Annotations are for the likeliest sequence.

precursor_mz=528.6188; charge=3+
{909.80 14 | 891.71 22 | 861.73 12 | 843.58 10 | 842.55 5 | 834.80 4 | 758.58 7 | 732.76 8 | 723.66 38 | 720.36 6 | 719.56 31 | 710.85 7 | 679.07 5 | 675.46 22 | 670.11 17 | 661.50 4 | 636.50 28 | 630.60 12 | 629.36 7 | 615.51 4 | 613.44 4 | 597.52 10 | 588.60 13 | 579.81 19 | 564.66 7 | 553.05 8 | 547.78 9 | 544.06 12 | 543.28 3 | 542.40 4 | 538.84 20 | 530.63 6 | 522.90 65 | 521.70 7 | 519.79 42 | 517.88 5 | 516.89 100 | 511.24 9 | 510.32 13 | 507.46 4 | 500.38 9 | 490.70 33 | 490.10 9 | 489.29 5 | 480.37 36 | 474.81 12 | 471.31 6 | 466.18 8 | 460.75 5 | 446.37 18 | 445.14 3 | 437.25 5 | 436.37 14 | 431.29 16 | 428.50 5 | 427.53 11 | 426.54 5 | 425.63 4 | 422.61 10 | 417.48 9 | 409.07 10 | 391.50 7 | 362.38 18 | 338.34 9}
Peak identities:
y4+	480.37
y6+ +GV	636.50
y7+ +S	723.66
y7++	362.38
y9+ +GE	909.80
y12++ +VGQ	597.52
y13++ +Y	679.07
b4+	490.70
b6+ +GQ	675.46
b6++	338.34
b7+ +G	732.76
b8+ +E	861.73
b11++ +SGV	553.05
b14++ +AYV	719.56
b5-NH3+	530.63
b8-H2O++	422.61
b9-H2O++	466.18
b11-H2O++	544.06
b12++ or y12-H2O++	588.60
b13++ or y13-H2O++	670.11
precursor-H2O+++	522.90
Best candidate: KVYVGQGESGVAYVK (0.99)
Modifications: none; Molecular formula: C72H114N18O22; Monoisotopic mass: 1582.8355 Da; Mass error: -0.6 ppm; Backbone bonds with an ion: 9 of 14; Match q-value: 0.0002; Measured neutral mass: 1582.835 Da; Order not fixed by the main ion series: K1-V2, G5-Q6, G10-V11, A12-V14

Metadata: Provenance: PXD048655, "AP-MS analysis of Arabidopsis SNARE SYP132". Sample: Arabidopsis thaliana. Sample details: material: plasma membrane fraction, GFP-trap co-immunoprecipitate. Protein cleavage by trypsin. Acquisition details: instrument LTQ Orbitrap Elite, fragmentation CID. Fragment m/z values are accurate only to about 0.5.